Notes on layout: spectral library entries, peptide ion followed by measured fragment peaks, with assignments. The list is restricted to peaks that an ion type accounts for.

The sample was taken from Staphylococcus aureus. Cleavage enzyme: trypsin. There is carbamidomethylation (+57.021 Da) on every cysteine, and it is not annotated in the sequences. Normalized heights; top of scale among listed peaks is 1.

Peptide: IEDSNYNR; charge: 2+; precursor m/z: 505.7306
84.045|0.04 <imm E-H2O>,86.097|1.00 <imm L/I>,
102.055|0.06 <imm E>,136.076|0.11 <imm Y>,
175.120|0.11 <y1>,215.139|0.26 <a2>,
243.135|0.13 <b2>,653.302|0.13 <y5>,
768.328|0.25 <y6>,897.369|0.11 <y7>
Posterior probability: 0.95

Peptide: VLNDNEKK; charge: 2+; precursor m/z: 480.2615
72.082|1.00 <imm V>,84.082|0.09 <imm K-NH3>,
86.097|0.54 <imm L/I>,87.056|0.03 <imm N>,
88.040|0.01 <imm D>,101.108|0.01 <imm K>,
129.103|0.25 <y1-H2O>,130.087|0.06 <y1-NH3>,
147.113|0.11 <y1>,185.166|0.93 <a2>,
213.161|0.29 <b2>,228.136|0.03 <int(LN)>,
230.078|0.04 <int(ND)>,244.094|0.02 <int(NE)>,
257.198|0.02 <y2-H2O>,275.209|0.14 <y2>,
327.204|0.02 <b3>,343.161|0.02 <int(LND)>,
344.123|0.02 <int(NDN)>,359.122|0.02 <int(DNE)>,
365.673|0.01 <y6-NH3(2+)>,374.187|0.10 <y6(2+)>,
386.240|0.02 <y3-H2O>,404.253|0.02 <y3>,
430.729|0.27 <y7(2+)>,473.163|0.06 <int(NDNE)>,
501.274|0.01 <y4-NH3>,518.294|0.10 <y4>,
633.320|0.11 <y5>,729.350|0.03 <y6-H2O>,
730.344|0.10 <y6-NH3>,747.367|0.62 <y6>,
843.422|0.02 <y7-NH3>,860.451|0.16 <y7>
Posterior probability: 0.99